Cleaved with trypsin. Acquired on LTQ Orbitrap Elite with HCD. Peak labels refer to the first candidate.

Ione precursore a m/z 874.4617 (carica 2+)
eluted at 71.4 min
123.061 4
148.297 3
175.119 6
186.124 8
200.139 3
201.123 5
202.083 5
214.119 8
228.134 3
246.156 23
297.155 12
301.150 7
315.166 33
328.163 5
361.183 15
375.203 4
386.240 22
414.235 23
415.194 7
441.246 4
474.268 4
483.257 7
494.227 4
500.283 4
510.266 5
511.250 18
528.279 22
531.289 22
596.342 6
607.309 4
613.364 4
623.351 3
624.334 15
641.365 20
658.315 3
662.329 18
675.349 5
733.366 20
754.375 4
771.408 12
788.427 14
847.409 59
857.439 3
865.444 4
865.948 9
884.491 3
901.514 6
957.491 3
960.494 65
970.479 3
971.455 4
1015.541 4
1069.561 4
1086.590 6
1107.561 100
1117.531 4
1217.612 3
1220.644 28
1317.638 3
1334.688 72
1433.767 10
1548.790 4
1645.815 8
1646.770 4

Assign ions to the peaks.
175.119 [y1 +R], 246.156 [y2 +A], 361.183 [y3 +D], 474.268 [y4 +L], 531.289 [y5 +G], 662.329 [y6 +M], 733.366 [y7 +A], 847.409 [y8 +N], 960.494 [y9 +L], 1107.561 [y10 +F], 1220.644 [y11 +L], 1334.688 [y12 +N], 1433.767 [y13 +V], 201.123 [b2 +IS], 315.166 [b3 +N], 414.235 [b4 +V], 528.279 [b5 +N], 641.365 [b6 +L], 788.427 [b7 +F], 901.514 [b8 +L], 1086.590 [b10 +NA], 297.155 [b3-H2O], 510.266 [b5-H2O], 511.250 [b5-NH3], 623.351 [b6-H2O], 624.334 [b6-NH3], 771.408 [b7-NH3], 884.491 [b8-NH3], 1069.561 [b10-NH3], 386.240 [a4], 500.283 [a5], 613.364 [a6], 865.948 [prec-NH3^2+], 186.124 [NV-CO internal], 200.139 [NL-CO internal], 202.083 [SN internal], 214.119 [NV internal], 228.134 [NL internal], 301.150 [SNV internal], 328.163 [NVN internal], 375.203 [NLF internal], 415.194 [SNVN internal], 441.246 [NVNL internal]

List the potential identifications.
ISNVNLFLNAMGLDAR (high, 99%)

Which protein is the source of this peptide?
Deadenylation-dependent mRNA-decapping factor pdc2 (pdc2, O42958), residues 735 to 750.